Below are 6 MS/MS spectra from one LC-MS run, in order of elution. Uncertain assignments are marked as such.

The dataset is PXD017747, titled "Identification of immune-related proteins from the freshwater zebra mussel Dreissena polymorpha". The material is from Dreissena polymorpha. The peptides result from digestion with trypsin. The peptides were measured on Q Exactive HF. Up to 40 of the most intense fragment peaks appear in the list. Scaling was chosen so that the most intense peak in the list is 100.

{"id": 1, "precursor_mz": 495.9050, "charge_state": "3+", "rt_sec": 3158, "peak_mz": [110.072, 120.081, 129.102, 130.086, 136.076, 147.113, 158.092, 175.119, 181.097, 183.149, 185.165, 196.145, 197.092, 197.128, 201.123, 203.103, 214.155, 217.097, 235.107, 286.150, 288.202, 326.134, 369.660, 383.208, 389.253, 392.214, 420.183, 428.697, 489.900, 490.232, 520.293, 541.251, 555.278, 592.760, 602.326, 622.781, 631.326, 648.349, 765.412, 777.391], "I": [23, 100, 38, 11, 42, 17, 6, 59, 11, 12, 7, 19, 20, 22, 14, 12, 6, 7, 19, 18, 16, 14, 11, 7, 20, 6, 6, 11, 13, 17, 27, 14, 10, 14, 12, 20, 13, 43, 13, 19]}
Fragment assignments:
mz,ion
175.119,y(1)
602.326,y(5)
541.251,y(9)²⁺
622.781,y(10)²⁺
158.092,y(1)-NH3
286.150,y(2)-H2O
214.155,a(2)
489.900,p-H2O³⁺
490.232,p-NH3³⁺
136.076,immonium Y
Rank 1: QLYVVNEGIQER + a calcium ion in place of two protons (+37.947 Da) (site open)
Match confidence: 40%
Not ruled out: none close

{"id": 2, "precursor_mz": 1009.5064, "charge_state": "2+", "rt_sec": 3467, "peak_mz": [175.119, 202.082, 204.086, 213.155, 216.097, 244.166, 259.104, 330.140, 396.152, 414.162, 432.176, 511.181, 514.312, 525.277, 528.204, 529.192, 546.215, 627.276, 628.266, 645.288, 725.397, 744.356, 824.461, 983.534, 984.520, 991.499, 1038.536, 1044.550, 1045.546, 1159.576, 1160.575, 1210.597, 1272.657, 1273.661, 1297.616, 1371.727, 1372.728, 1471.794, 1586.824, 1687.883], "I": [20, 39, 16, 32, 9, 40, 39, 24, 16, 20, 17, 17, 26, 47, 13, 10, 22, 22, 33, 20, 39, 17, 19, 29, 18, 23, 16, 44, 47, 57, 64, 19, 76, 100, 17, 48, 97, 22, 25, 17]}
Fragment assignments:
mz,ion
244.166,y(2)
525.277,y(5)
725.397,y(7)
824.461,y(8)
1044.550,y(10)
1159.576,y(11)
1272.657,y(12)
1371.727,y(13)
202.082,b(2)
259.104,b(3)
330.140,b(4)
546.215,b(6)
645.288,b(7)
744.356,b(8)
414.162,b(5)-NH3
528.204,b(6)-H2O
529.192,b(6)-NH3
627.276,b(7)-H2O
628.266,b(7)-NH3
216.097,internal-SGA
1045.546,y(10) iso1
1160.575,y(11) iso1
1273.661,y(12) iso1
1372.728,y(13) iso1
Rank 1: NSGATDVVLDGYVTVGSHPK with an M+2 precursor
Match confidence: 99%
Not ruled out: none close
Modified residues: none; Protein match: Choice-of-anchor I domain-containing protein (DPMN_115196, A0A9D4KM07); Position in protein: 136-155

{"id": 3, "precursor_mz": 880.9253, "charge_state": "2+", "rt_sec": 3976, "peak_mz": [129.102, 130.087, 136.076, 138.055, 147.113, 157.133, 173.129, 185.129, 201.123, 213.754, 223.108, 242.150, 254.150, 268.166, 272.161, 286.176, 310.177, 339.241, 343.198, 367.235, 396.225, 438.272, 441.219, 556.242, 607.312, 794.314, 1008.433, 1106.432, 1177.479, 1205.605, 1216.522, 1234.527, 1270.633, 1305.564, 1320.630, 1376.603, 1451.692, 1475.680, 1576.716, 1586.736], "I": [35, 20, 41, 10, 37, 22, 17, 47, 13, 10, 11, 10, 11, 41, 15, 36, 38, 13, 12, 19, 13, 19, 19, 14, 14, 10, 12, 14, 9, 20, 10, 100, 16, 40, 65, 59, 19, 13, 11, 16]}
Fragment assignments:
mz,ion
147.113,y(1)
310.177,y(2)
441.219,y(3)
556.242,y(4)
1008.433,y(8)
1234.527,y(10)
1305.564,y(11)
1376.603,y(12)
1475.680,y(13)
1576.716,y(14)
185.129,b(2)
286.176,b(3)
1205.605,b(12)
1320.630,b(13)
129.102,y(1)-H2O
130.087,y(1)-NH3
1216.522,y(10)-H2O
268.166,b(3)-H2O
367.235,b(4)-H2O
438.272,b(5)-H2O
157.133,a(2)
173.129,internal-TV-CO
201.123,internal-TV
242.150,internal-VAA
254.150,internal-ATV-H2O
272.161,internal-ATV
343.198,internal-ATVA
136.076,immonium Y
Rank 1: LATVAAPELTTDDMYK, carrying a sodium ion in place of a proton (+21.982 Da) at an undetermined site
Match confidence: 90%
Not ruled out: none close
Protein match: Uncharacterized protein (DPMN_026950, A0A9D4RET4); Position in protein: 104-119

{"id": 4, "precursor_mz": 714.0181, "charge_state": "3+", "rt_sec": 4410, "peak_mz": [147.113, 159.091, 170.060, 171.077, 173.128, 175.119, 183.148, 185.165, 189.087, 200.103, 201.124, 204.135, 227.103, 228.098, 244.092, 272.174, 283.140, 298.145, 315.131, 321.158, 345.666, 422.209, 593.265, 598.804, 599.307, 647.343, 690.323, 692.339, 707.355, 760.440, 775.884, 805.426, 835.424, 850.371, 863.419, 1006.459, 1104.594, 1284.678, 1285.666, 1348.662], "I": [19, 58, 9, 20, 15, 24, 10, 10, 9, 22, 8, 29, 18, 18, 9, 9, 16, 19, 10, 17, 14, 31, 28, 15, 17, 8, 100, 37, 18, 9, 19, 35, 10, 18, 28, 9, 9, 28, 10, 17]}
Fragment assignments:
mz,ion
147.113,y(1)
204.135,y(2)
422.209,y(4)
692.339,y(7)
805.426,y(8)
1104.594,y(10)
1348.662,y(12)
1284.678,y(12)-CH4SO
228.098,b(3)-H2O
315.131,b(4)-H2O
159.091,immonium W
Rank 1: SGTSGSWKPM(ox)WLLGNVSMGK with an M+1 precursor
Match confidence: 85%
Not ruled out: none close
Modified residues: oxidation on M10; Protein match: Glyoxylate reductase/hydroxypyruvate reductase (DPMN_168423, A0A9D4F1R7); Position in protein: 130-149

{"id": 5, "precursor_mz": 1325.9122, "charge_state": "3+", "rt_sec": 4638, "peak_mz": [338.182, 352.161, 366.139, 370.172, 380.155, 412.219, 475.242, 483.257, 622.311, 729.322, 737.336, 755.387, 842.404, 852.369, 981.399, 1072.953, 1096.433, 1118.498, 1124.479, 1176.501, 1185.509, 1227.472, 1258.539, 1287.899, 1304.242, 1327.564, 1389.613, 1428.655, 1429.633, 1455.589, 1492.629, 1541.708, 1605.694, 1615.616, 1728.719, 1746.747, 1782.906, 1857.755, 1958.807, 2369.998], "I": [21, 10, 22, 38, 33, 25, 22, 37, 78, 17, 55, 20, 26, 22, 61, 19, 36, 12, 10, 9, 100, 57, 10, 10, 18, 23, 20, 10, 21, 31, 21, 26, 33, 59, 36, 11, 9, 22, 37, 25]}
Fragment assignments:
mz,ion
338.182,y(2)
475.242,y(3)
622.311,y(4)
737.336,y(5)
852.369,y(6)
981.399,y(7)
1096.433,y(8)
1227.472,y(9)
1455.589,y(11)
1615.616,y(12)
1728.719,y(13)
1857.755,y(14)
1958.807,y(15)
2369.998,y(19)
1185.509,y(19)²⁺
1746.747,y(29)²⁺
483.257,b(5)
842.404,b(8)
1118.498,b(10)
1605.694,b(15)
1176.501,y(19)-H2O²⁺
1258.539,b(12)-H2O
1541.708,b(15)-CH4SO
1304.242,p-CH4SO³⁺
370.172,internal-PGTN
412.219,internal-PEGK
Rank 1: IPGTNPFDM(ox)EASITDPEGKTELC(cam)EVMDEDDFHYR with an M+1 precursor
Match confidence: 99%
Not ruled out: none close
Modified residues: oxidation on M9 and carbamidomethylation on C23; Protein match: Filamin-A (DPMN_032751, A0A9D4RKE0); Position in protein: 375-408

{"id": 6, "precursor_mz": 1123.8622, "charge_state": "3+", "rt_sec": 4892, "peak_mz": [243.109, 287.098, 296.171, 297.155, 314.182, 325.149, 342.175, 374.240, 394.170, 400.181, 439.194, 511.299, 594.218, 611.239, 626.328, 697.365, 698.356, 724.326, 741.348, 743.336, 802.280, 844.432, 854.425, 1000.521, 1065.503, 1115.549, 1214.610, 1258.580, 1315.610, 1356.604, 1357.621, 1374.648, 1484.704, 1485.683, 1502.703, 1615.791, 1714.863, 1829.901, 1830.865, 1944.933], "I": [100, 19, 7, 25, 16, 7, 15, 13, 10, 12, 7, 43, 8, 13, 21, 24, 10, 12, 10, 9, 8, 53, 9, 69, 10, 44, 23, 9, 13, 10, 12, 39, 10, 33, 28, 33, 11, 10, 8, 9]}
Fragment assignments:
mz,ion
374.240,y(3)
511.299,y(4)
626.328,y(5)
697.365,y(6)
844.432,y(7)
1000.521,y(9)
1115.549,y(10)
1214.610,y(11)
1374.648,y(12)
1502.703,y(13)
1615.791,y(14)
1714.863,y(15)
1829.901,y(16)
1944.933,y(17)
1065.503,y(19)²⁺
1258.580,y(23)²⁺
243.109,b(3)
342.175,b(4)
741.348,b(8)
854.425,b(9)
1357.621,y(12)-NH3
1484.704,y(13)-H2O
1485.683,y(13)-NH3
743.336,y(13)-NH3²⁺
325.149,b(4)-NH3
439.194,b(5)-NH3
611.239,b(7)-NH3
724.326,b(8)-NH3
314.182,a(4)
287.098,internal-NGD
400.181,internal-NGDI
Rank 1: GNAVNGDILAEADGQDDVIQC(cam)VDGVFADHNLK
Match confidence: 75%
Not ruled out: none close